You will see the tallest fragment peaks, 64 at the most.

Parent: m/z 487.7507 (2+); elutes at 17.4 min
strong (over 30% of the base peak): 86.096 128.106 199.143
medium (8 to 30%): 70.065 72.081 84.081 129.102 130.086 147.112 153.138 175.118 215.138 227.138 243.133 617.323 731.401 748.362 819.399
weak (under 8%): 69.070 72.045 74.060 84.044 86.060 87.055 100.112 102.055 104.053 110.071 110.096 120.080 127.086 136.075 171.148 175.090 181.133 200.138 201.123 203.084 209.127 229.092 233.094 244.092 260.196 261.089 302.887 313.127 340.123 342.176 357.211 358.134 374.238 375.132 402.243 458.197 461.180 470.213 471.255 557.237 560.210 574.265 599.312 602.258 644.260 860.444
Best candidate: (ac)-LAMENNIK
Est. probability: 0.85
Formula: C41H71N11O14S; Calculated mass: 973.4903 Da; Precursor mass error: -3.5 ppm; Matched intensity: 72%; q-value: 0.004; From protein: Lipoamide acyltransferase component of branched-chain alpha-keto acid dehydrogenase complex, mitochondrial (Dbt, P53395); Organism: Mus musculus; Neutral mass: 973.487 Da; Order taken from the database: E4-N5
Peaks accounted for: 84.044 Imm-E-18; 84.081 Imm-K-17; 86.096 Imm-L/I; 87.055 Imm-N; 102.055 Imm-E; 104.053 Imm-M; 128.106 a1; 129.102 y1-18; 130.086 y1-17; 147.112 y1; 175.090 int AM-28; 199.143 a2; 203.084 int AM; 209.127 b2-18; 227.138 b2; 229.092 int NN; 233.094 int ME-28; 244.092 int EN; 260.196 y2; 261.089 int ME; 340.123 int ENN-18; 342.176 int NNI; 357.211 y3-17; 358.134 int ENN; 374.238 y3; 375.132 int MEN; 471.255 y4-17; 599.312 y5-18; 617.323 y5; 748.362 y6; 819.399 y7

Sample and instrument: The sample is from Mus musculus. Sample details: genotype: wild type; treatment: anti-DBT antibody pull-down. Digestion enzyme: trypsin. These are HCD spectra acquired on Q Exactive.